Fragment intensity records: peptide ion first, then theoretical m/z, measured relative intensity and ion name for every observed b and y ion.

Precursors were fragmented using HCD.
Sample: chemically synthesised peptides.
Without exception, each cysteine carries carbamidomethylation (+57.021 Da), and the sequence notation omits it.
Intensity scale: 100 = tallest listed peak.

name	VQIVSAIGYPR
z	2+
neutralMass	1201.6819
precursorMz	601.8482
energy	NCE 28
Product m/z | Abundance | ion
:--- | :--- | :---
228.134 | 100 | b2
975.562 | 92 | y9
862.478 | 70 | y8
763.410 | 67 | y7
341.218 | 39 | b3
492.257 | 23 | y4
676.378 | 16 | y6
605.341 | 15 | y5
272.172 | 10 | y2
440.287 | 8 | b4
435.235 | 6 | y3
598.356 | 3 | b6
711.440 | 2 | b7
552.314 | 2 | y10(2+)
527.319 | 1 | b5
1103.621 | 1 | y10
175.119 | 1 | y1
488.285 | 1 | y9(2+)
768.461 | 1 | b8
382.208 | 1 | y7(2+)
END

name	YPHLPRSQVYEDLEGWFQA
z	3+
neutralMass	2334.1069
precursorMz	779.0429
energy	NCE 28
Product m/z | Abundance | ion
:--- | :--- | :---
892.934 | 100 | b15(2+)
985.973 | 53 | b16(2+)
743.360 | 42 | b12(2+)
218.114 | 39 | y2
864.423 | 39 | b14(2+)
799.902 | 34 | b13(2+)
1059.508 | 19 | b17(2+)
365.182 | 19 | y3
511.266 | 14 | b4
398.182 | 9 | b3
685.846 | 5 | b11(2+)
1784.860 | 5 | b15
1485.712 | 5 | b12
621.325 | 4 | b10(2+)
261.123 | 3 | b2
1241.643 | 3 | b10
979.511 | 3 | b8
1370.685 | 3 | b11
850.409 | 3 | y7
539.793 | 3 | b9(2+)
490.259 | 2 | b8(2+)
912.931 | 2 | y15(2+)
END

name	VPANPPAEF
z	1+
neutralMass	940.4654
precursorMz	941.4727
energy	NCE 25
Product m/z | Abundance | ion
:--- | :--- | :---
560.271 | 100 | y5
382.208 | 9 | b4
776.394 | 9 | b8
674.314 | 8 | y6
842.404 | 7 | y8
479.261 | 7 | b5
647.351 | 4 | b7
463.219 | 3 | y4
745.352 | 1 | y7
197.128 | 1 | b2
576.314 | 1 | b6
268.166 | 1 | b3
295.129 | 1 | y2
END

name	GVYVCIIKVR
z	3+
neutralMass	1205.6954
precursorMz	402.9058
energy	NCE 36
Product m/z | Abundance | ion
:--- | :--- | :---
788.481 | 100 | y6
515.366 | 57 | y4
628.450 | 47 | y5
175.119 | 45 | y1
402.282 | 31 | y3
394.744 | 21 | y6(2+)
157.097 | 12 | b2
887.549 | 11 | y7
274.187 | 11 | y2
444.278 | 7 | y7(2+)
314.729 | 1 | y5(2+)
END

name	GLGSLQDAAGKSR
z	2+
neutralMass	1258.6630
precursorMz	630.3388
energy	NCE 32
Product m/z | Abundance | ion
:--- | :--- | :---
832.427 | 100 | y8
704.369 | 92 | y7
545.286 | 74 | y11(2+)
589.342 | 62 | y6
1089.565 | 38 | y11
945.511 | 37 | y9
518.305 | 34 | y5
447.267 | 33 | y4
516.775 | 25 | y10(2+)
315.166 | 24 | b4
473.259 | 23 | y9(2+)
171.113 | 22 | b2
262.151 | 18 | y2
228.134 | 13 | b3
416.717 | 12 | y8(2+)
1032.543 | 12 | y10
601.828 | 10 | y12(2+)
175.119 | 9 | y1
428.250 | 8 | b5
390.246 | 5 | y3
671.336 | 4 | b7
556.309 | 3 | b6
1085.559 | 2 | b12
742.373 | 2 | b8
813.410 | 1 | b9
352.688 | 1 | y7(2+)
END

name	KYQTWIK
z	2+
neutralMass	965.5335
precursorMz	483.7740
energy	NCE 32
Product m/z | Abundance | ion
:--- | :--- | :---
838.446 | 100 | y6
147.113 | 74 | y1
675.382 | 43 | y5
547.324 | 33 | y4
707.351 | 28 | b5
260.197 | 27 | y2
446.276 | 20 | y3
820.435 | 15 | b6
521.272 | 11 | b4
420.224 | 9 | b3
292.166 | 8 | b2
354.179 | 4 | b5(2+)
419.727 | 1 | y6(2+)
410.721 | 1 | b6(2+)
END

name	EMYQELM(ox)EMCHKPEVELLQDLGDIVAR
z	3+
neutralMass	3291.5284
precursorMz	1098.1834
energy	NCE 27
Product m/z | Abundance | ion
:--- | :--- | :---
986.527 | 100 | y9
1099.611 | 84 | y10
743.441 | 81 | y7
858.468 | 77 | y8
1666.901 | 74 | y15
458.309 | 63 | y4
630.357 | 51 | y6
1306.648 | 49 | y22(2+)
175.119 | 46 | y1
898.002 | 40 | y16(2+)
833.954 | 34 | y15(2+)
1112.067 | 33 | y19(2+)
1046.546 | 32 | y18(2+)
966.531 | 30 | y17(2+)
1212.695 | 28 | y11
1341.737 | 28 | y12
1250.106 | 27 | y21(2+)
1435.198 | 26 | y24(2+)
1154.012 | 26 | b18(2+)
261.090 | 23 | b2
1176.588 | 22 | y20(2+)
246.156 | 22 | y2
1371.169 | 21 | y23(2+)
345.224 | 21 | y3
794.339 | 19 | b6
681.255 | 19 | b5
424.154 | 14 | b3
END

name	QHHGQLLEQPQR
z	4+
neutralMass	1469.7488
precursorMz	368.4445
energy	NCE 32
Product m/z | Abundance | ion
:--- | :--- | :---
400.230 | 100 | y3
175.119 | 55 | y1
303.178 | 38 | y2
351.178 | 36 | b6(2+)
294.635 | 28 | b5(2+)
200.619 | 26 | y3(2+)
588.264 | 25 | b5
701.348 | 24 | b6
407.720 | 23 | b7(2+)
460.205 | 9 | b4
230.606 | 6 | b4(2+)
329.169 | 6 | y5(2+)
814.432 | 6 | b7
403.184 | 4 | b3
266.125 | 4 | b2
657.331 | 2 | y5
390.200 | 2 | b10(3+)
472.241 | 2 | b8(2+)
528.289 | 2 | y4
385.711 | 1 | y6(2+)
END

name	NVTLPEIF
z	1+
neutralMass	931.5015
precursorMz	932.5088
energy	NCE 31
Product m/z | Abundance | ion
:--- | :--- | :---
505.266 | 100 | y4
214.119 | 18 | b2
315.166 | 12 | b3
279.170 | 12 | y2
618.350 | 9 | y5
767.430 | 5 | b7
428.250 | 4 | b4
654.346 | 3 | b6
END

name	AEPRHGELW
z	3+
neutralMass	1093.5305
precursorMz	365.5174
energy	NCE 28
Product m/z | Abundance | ion
:--- | :--- | :---
389.186 | 100 | b7(2+)
201.087 | 63 | b2
777.364 | 62 | b7
205.097 | 61 | y1
447.733 | 31 | y7(2+)
445.728 | 19 | b8(2+)
454.241 | 15 | b4
324.664 | 9 | b6(2+)
318.181 | 7 | y2
648.321 | 7 | b6
591.300 | 6 | b5
296.154 | 3 | b5(2+)
END

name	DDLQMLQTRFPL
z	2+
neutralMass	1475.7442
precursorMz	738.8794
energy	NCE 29
Product m/z | Abundance | ion
:--- | :--- | :---
229.155 | 100 | y2
1005.555 | 59 | y8
874.515 | 57 | y7
761.430 | 55 | y6
633.372 | 41 | y5
1248.604 | 33 | b10
344.145 | 30 | b3
472.204 | 26 | b4
1101.536 | 26 | b9
532.324 | 22 | y4
603.244 | 20 | b5
376.223 | 18 | y3
1133.614 | 17 | y9
231.061 | 12 | b2
716.328 | 9 | b6
132.102 | 7 | y1
551.271 | 6 | b9(2+)
567.310 | 2 | y9(2+)
END

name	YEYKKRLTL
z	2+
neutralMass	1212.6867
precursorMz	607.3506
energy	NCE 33
Product m/z | Abundance | ion
:--- | :--- | :---
921.588 | 100 | y7
461.298 | 83 | y7(2+)
630.430 | 76 | y5
293.113 | 56 | b2
758.525 | 53 | y6
525.819 | 31 | y8(2+)
502.335 | 22 | y4
1050.631 | 18 | y8
541.803 | 12 | b8(2+)
379.766 | 11 | y6(2+)
233.150 | 7 | y2
456.177 | 5 | b3
434.737 | 4 | b6(2+)
491.279 | 4 | b7(2+)
981.552 | 3 | b7
132.102 | 3 | y1
868.468 | 2 | b6
712.366 | 2 | b5
END

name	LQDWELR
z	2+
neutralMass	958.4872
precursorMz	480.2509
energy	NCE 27
Product m/z | Abundance | ion
:--- | :--- | :---
718.352 | 100 | y5
242.150 | 23 | b2
603.325 | 21 | y4
846.410 | 18 | y6
288.203 | 11 | y2
417.246 | 7 | y3
357.177 | 5 | b3
423.709 | 5 | y6(2+)
175.119 | 5 | y1
302.166 | 1 | y4(2+)
672.299 | 1 | b5
543.256 | 1 | b4
359.680 | 1 | y5(2+)
785.383 | 1 | b6
END